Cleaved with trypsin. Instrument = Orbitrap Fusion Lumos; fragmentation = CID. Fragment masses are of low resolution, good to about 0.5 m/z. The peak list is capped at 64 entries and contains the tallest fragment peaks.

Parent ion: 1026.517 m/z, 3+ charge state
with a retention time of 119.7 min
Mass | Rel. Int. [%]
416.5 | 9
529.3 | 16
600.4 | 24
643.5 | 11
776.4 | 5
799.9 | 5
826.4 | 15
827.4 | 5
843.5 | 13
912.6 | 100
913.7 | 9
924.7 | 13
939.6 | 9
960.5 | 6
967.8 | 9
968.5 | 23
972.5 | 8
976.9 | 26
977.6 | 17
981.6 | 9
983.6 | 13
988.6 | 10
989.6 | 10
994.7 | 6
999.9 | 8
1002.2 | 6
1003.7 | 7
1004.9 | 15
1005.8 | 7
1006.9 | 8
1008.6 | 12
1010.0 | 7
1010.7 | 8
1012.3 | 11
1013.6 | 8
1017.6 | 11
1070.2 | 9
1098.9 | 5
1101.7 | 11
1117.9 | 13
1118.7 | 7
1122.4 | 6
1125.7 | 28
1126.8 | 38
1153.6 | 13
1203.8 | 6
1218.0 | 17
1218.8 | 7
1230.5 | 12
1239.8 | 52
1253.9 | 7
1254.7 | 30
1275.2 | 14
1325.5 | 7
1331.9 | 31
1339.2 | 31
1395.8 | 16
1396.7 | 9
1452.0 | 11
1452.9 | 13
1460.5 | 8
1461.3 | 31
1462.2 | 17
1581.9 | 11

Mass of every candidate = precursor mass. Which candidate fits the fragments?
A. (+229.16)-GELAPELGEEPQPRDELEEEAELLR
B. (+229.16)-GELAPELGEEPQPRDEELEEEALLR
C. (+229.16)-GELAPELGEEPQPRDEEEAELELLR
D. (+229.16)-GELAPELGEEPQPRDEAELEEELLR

Answer: C, (+229.16)-GELAPELGEEPQPRDEEEAELELLR.

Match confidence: almost certain, 99%
Assigned peaks: y5 (643.5) | y7 (843.5) | y8 (972.5) | y9 (1101.7) | y13^2 (799.9) | y15^2 (912.6) | y16^2 (976.9) | y18^2 (1070.2) | y19^2 (1126.8) | y21^2 (1239.8) | y23^2 (1331.9) | b3 (529.3) | b4 (600.4) | b6 (826.4) | b7 (939.6) | b9 (1125.7) | b10 (1254.7) | b15^2 (924.7) | b19^2 (1153.6) | b20^2 (1218.0) | b22^2 (1339.2) | b23^2 (1395.8) | b6 isotope (827.4)